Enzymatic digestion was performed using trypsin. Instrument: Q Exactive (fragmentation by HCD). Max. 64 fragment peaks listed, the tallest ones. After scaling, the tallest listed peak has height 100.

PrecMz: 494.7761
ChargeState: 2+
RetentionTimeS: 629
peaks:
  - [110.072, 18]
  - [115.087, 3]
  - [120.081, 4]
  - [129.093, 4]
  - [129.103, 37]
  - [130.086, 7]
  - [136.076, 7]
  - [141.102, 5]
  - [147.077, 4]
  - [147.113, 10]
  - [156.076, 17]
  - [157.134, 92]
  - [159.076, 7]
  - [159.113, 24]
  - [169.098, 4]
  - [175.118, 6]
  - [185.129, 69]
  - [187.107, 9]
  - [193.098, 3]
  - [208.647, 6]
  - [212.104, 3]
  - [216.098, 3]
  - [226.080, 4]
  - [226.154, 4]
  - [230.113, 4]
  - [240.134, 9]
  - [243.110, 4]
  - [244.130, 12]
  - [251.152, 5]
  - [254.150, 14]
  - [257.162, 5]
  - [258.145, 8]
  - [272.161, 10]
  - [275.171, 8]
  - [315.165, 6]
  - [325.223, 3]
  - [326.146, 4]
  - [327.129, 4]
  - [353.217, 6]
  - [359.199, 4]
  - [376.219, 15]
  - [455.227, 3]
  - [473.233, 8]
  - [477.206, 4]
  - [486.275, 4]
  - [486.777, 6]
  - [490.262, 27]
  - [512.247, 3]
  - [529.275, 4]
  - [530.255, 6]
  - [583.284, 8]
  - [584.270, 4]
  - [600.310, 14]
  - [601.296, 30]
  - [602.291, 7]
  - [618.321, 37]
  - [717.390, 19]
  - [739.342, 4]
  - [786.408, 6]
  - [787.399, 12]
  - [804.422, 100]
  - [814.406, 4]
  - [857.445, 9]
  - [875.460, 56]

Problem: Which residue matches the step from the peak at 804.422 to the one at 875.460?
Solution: The two peaks differ by 71.038; this matches alanine (A), residue mass 71.037.

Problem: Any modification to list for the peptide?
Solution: No modifications to list.

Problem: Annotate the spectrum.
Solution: 129.103 [y1-18], 130.086 [y1-17], 147.113 [y1], 157.134 [a2], 159.076 [internal-AS], 159.113 [internal-SV-28], 169.098 [internal-SV-18], 185.129 [b2], 187.107 [internal-SV], 212.104 [internal-TQ-18], 216.098 [internal-NT], 230.113 [internal-TQ], 243.110 [internal-QN], 254.150 [b3-18], 257.162 [y2-18], 258.145 [y2-17], 272.161 [b3], 275.171 [y2], 315.165 [internal-SVQ], 353.217 [b4-18], 359.199 [y6^2+], 376.219 [y3], 473.233 [y4-17], 490.262 [y4], 600.310 [y5-18], 601.296 [y5-17], 618.321 [y5], 717.390 [y6], 786.408 [y7-18], 787.399 [y7-17], 804.422 [y7], 857.445 [y8-18], 875.460 [y8]

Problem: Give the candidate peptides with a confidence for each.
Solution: IASVQNTQK, 99%

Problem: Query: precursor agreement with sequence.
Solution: The calculated m/z equals 494.7747; accordingly, the error equals +2.8 ppm.